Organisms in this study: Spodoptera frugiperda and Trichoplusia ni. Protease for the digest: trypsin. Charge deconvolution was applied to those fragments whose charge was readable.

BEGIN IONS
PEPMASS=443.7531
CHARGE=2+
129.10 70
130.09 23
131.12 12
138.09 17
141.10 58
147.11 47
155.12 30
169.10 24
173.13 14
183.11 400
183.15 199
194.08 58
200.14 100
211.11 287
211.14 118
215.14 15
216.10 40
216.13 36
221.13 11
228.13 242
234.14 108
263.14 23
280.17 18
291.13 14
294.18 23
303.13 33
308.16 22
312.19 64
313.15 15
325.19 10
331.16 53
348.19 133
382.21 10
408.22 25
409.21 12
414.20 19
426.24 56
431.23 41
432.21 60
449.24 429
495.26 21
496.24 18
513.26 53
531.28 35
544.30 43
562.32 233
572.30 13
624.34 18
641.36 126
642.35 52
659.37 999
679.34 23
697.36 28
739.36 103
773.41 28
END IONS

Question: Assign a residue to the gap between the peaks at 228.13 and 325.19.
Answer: Gap of 97.06 observed, consistent with residue mass 97.05 for proline (P).

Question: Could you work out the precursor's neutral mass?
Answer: 885.492 Da, the result of (m/z minus 1.00728) times 2.

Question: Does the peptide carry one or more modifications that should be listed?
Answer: The answer is no.

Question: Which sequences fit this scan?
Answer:
- LNPLTNSK	near certain

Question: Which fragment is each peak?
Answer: 129.10 is y1-H2O; 130.09 is y1-NH3; 147.11 is y1; 183.15 is int PL-CO; 200.14 is a2; 211.11 is b2-NH3; 211.14 is int PL; 215.14 is int LT; 216.10 is int TN; 216.13 is y2-H2O; 228.13 is b2; 234.14 is y2; 294.18 is int PLT-H2O; 303.13 is int TNS; 308.16 is b3-NH3; 312.19 is int PLT; 325.19 is b3; 331.16 is y3-NH3; 348.19 is y3; 426.24 is int NPLT; 431.23 is y4-H2O; 432.21 is y4-NH3; 449.24 is y4; 513.26 is int PLTNS; 544.30 is y5-H2O; 562.32 is y5; 641.36 is y6-H2O; 642.35 is y6-NH3; 659.37 is y6; 773.41 is y7

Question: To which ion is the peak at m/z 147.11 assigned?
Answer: The peak at m/z 147.11 is assigned to y1, which represents the last residue (K), charge 1+.

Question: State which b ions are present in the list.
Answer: b2 and b3.

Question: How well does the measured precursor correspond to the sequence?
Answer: Error -0.4 ppm vs. calculated m/z 443.7533.